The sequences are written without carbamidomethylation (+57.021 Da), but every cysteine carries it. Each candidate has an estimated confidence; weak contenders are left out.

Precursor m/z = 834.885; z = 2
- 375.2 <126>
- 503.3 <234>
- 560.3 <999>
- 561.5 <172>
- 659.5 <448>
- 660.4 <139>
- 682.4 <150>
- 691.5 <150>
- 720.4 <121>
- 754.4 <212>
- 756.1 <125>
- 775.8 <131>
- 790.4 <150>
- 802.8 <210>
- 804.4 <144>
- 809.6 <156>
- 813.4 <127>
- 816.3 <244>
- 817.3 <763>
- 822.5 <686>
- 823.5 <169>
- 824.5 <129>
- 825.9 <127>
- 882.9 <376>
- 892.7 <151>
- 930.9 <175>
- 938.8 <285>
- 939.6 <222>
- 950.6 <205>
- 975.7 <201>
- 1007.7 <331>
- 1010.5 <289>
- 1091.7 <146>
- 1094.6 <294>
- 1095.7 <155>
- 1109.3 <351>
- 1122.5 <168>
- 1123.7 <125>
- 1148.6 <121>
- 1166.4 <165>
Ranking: unknown
Neutral mass: 1667.755 Da

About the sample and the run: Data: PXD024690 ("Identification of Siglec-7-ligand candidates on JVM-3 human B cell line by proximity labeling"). The sample derives from Homo sapiens. Sample details: strain: JVM-3; material: cells; treatment: Siglec-7(R124A)-Fc binding-deficient control bait; extract: streptavidin pull-down of proximity-biotinylated proteins. The protease used was trypsin. How were the spectra acquired? On LTQ Orbitrap Elite, using CID. Low-resolution MS/MS; allow 0.5 m/z on fragment masses.